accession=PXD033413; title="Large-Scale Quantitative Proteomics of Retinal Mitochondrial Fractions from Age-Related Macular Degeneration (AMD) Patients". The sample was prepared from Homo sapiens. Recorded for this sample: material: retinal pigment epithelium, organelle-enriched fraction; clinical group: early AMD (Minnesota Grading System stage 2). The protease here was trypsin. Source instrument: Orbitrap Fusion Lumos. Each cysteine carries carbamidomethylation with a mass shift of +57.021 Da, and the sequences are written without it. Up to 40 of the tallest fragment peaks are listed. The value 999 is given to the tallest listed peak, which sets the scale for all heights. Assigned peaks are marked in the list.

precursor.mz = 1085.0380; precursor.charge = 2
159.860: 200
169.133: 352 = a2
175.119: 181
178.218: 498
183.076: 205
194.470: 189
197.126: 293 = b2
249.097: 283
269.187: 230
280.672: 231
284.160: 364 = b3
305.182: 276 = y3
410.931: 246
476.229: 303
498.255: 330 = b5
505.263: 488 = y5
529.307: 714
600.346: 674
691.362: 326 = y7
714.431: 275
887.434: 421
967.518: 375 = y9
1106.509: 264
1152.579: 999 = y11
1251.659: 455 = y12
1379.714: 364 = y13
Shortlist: {"PVSVDEYQVGQLYSVAEASK": 0.99}
Modifications: none
Calculated mass: 2168.0637 Da
Precursor mass error: -1.1 ppm
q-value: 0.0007